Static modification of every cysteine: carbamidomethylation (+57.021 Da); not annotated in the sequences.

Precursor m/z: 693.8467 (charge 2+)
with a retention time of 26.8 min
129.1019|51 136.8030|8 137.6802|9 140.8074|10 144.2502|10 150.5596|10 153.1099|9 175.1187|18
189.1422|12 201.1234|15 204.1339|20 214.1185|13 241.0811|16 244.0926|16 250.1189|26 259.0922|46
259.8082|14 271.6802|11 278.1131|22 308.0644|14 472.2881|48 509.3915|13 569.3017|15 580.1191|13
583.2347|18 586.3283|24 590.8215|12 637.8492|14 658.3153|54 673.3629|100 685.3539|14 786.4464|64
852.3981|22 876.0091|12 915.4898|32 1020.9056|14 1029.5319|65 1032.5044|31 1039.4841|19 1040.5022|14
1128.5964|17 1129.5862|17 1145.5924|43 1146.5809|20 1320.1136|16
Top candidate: EEVNEISNPSIR
Match confidence: 99%
Other candidates: none close
Elemental formula: C57H95N17O23
Monoisotopic mass: 1385.6787 Da
Error: +0.1 ppm
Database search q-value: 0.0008
From protein: Carbohydrate binding module family 6 protein (Fjoh_3324, A5FEN6)
Taxon: Flavobacterium johnsoniae
Observed mass: 1385.679 Da
Cleavage: one end was not made by the enzyme
Residues the ladder does not order: P9-I11
Fragment ions: 175.1187: y1, 472.2881: y4, 586.3283: y5, 673.3629: y6, 786.4464: y7, 915.4898: y8, 1029.5319: y9, 1128.5964: y10, 259.0922: b2, 569.3017: y5-NH3, 241.0811: b2-H2O, 583.2347: b5-H2O, 201.1234: int IS, 214.1185: int VN, 244.0926: int NE

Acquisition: The sample material stems from Flavobacterium johnsoniae UW101. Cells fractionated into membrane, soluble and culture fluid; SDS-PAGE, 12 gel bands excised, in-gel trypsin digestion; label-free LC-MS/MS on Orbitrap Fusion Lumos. Sample conditions: strain: UW101; extract: SDS-PAGE gel bands, trypsin digest. The protease here was trypsin. Which instrument? Orbitrap Fusion Lumos.